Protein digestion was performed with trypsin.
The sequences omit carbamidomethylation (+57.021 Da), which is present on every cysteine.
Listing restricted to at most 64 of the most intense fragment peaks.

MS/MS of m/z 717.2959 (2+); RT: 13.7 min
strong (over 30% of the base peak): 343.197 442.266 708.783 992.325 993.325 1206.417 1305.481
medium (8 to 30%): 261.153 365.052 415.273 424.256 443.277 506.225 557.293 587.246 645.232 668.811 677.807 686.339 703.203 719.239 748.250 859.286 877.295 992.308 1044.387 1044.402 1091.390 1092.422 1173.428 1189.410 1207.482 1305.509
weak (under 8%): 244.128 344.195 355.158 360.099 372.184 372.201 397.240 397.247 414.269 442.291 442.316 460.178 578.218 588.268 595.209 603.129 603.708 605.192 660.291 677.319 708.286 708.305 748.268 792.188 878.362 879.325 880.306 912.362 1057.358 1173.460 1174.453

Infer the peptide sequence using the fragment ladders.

The uncharged mass of the precursor at m/z 717.2959 (2+) is 1432.577 Da.

y ladder as read from the C-terminus, with water plus a proton (19.018) as the base:
y2 261.153: +242.135 = possibly E + L/I, or K + N (order not shown)
y? 748.250: +487.097 = a stretch of undetermined residues
y? 877.295: +129.045 = E
y? 992.325: +115.030 = D
y? 1091.390: +99.065 = V
y? 1206.417: +115.027 = D
y? 1305.481: +99.064 = V
Delta mass, final y ion to intact peptide (MH+): 128.10 = K

Starting from a proton (1.007), the b series reads from the N-terminus:
b? 343.197: +342.190 = possibly R + W (order not shown)
b? 442.266: +99.069 = V
b? 557.293: +115.027 = D
b? 686.339: +129.046 = E
b? 1044.387: +358.048 = a stretch of undetermined residues
b? 1173.428: +129.041 = E
From the final b ion to the whole peptide (MH+ minus water): 242.15 = possibly E + L/I, or K + N (order not shown)

What the steps support is KVDVDE(358.048 Da)E(242.135 Da); they leave the rest open.

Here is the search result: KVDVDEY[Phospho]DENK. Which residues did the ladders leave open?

358.048 = Y[Phospho]D (calculated 358.057)
242.135 = NK (calculated 242.138)
Total: 1432.576 Da calculated, 1432.577 Da from the precursor.

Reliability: confident, 99%
Annotation:
y2 261.153
y5 748.250
y6 877.295
y7 992.325
y8 1091.390
y9 1206.417
y9^2+ 603.708
y10 1305.481
b3 343.197
b4 442.266
b5 557.293
b6 686.339
b8 1044.387
b9 1173.428
y2-17 244.128
y3-18 372.184
y6-18 859.286
y9-17^2+ 595.209
b4-18 424.256
b9-18^2+ 578.218
a4 414.269
prec-18^2+ 708.286
prec-17^2+ 708.783
internal DEY[Phospho]D 603.129
y7 13C 993.325